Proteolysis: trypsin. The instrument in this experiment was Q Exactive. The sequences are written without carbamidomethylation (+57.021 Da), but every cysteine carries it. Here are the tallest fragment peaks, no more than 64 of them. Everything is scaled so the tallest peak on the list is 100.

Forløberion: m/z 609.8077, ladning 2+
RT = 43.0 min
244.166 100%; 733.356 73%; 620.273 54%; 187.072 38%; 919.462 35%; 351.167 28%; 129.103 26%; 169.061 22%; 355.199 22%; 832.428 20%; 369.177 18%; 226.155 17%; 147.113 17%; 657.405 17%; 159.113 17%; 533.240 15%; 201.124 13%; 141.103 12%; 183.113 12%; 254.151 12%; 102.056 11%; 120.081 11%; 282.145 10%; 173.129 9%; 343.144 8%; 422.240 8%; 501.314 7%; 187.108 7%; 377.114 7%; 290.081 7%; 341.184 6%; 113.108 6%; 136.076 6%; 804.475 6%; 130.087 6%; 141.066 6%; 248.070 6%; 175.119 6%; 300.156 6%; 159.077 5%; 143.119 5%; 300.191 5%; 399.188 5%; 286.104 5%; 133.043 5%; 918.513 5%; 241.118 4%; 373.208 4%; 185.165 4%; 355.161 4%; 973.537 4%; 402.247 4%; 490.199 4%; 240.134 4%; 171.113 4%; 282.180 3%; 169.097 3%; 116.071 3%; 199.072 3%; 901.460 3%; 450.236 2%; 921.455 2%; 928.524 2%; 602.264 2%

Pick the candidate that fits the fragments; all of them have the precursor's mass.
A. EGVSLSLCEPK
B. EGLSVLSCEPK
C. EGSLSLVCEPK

Answer: B (EGLSVLSCEPK).

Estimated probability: 99%
Fragment assignments:
| m/z | ion |
|---|---|
| 147.113 | y1 |
| 244.166 | y2 |
| 373.208 | y3 |
| 533.240 | y4 |
| 620.273 | y5 |
| 733.356 | y6 |
| 832.428 | y7 |
| 919.462 | y8 |
| 187.072 | b2 |
| 300.156 | b3 |
| 129.103 | y1-H2O |
| 130.087 | y1-NH3 |
| 226.155 | y2-H2O |
| 355.199 | y3-H2O |
| 602.264 | y5-H2O |
| 169.061 | b2-H2O |
| 282.145 | b3-H2O |
| 369.177 | b4-H2O |
| 102.056 | a1 |
| 159.077 | a2 |
| 143.119 | internal GL-CO |
| 159.113 | internal SV-CO |
| 169.097 | internal SV-H2O |
| 171.113 | internal GL |
| 173.129 | internal LS-CO |
| 183.113 | internal LS-H2O |
| 187.108 | internal SV |
| 201.124 | internal LS |
| 248.070 | internal SC |
| 282.180 | internal LSV-H2O |
| 290.081 | internal CE |
| 300.191 | internal LSV |
| 377.114 | internal SCE |
| 490.199 | internal LSCE |
| 133.043 | imm C(cam) |